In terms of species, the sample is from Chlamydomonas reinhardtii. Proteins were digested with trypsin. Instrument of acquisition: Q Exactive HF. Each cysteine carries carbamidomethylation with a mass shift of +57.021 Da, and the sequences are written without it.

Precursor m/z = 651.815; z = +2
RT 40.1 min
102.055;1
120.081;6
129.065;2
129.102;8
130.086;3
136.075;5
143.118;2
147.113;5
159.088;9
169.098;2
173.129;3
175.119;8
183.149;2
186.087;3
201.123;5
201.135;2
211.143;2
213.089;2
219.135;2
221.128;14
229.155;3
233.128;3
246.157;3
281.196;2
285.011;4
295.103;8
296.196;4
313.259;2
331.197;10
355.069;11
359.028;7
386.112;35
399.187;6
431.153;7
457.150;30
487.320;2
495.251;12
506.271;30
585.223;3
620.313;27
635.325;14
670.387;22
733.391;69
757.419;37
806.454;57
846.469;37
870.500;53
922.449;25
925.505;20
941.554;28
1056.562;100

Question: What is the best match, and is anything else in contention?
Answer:
#1 [Gln->pyro-Glu]-QCNAILNPYAR [99%]

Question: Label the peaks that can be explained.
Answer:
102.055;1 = ?
120.081;6 = ?
129.065;2 = ?
129.102;8 = ?
130.086;3 = ?
136.075;5 = immonium Y
143.118;2 = ?
147.113;5 = ?
159.088;9 = ?
169.098;2 = ?
173.129;3 = ?
175.119;8 = y1
183.149;2 = ?
186.087;3 = ?
201.123;5 = ?
201.135;2 = ?
211.143;2 = ?
213.089;2 = ?
219.135;2 = ?
221.128;14 = ?
229.155;3 = ?
233.128;3 = ?
246.157;3 = y2
281.196;2 = ?
285.011;4 = ?
295.103;8 = ?
296.196;4 = ?
313.259;2 = ?
331.197;10 = ?
355.069;11 = ?
359.028;7 = ?
386.112;35 = b3
399.187;6 = ?
431.153;7 = ?
457.150;30 = b4
487.320;2 = ?
495.251;12 = ?
506.271;30 = y4
585.223;3 = ?
620.313;27 = y5
635.325;14 = ?
670.387;22 = ?
733.391;69 = y6
757.419;37 = ?
806.454;57 = ?
846.469;37 = ?
870.500;53 = ?
922.449;25 = ?
925.505;20 = ?
941.554;28 = ?
1056.562;100 = ?